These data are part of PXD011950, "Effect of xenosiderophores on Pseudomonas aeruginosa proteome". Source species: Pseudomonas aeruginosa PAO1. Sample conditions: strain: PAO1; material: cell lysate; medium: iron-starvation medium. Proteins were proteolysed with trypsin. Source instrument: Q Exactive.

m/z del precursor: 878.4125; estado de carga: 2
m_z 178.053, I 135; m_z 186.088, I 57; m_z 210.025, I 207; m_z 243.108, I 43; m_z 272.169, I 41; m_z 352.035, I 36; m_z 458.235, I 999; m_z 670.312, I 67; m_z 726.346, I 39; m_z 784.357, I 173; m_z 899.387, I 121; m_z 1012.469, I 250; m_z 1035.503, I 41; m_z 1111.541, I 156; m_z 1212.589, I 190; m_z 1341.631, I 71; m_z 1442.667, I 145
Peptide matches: {"ANQTETVLDNPDPRDA": "99%"}
Modifications: none
Calculated mass: 1754.8071 Da
Error: +1.9 ppm
Explained intensity: 83%
Backbone bonds with an ion: 10 of 15
Source protein: N5-carboxyaminoimidazole ribonucleotide mutase (purE, P72157)
Taxon: Pseudomonas aeruginosa
Fragment assignments:
ion	m/z
y4	458.235
y9	1012.469
y11	1212.589
y7	784.357
y10	1111.541
y13	1442.667
y8	899.387
y12	1341.631
y6	670.312
b2	186.088
int NQ	243.108
b7-H2O	726.346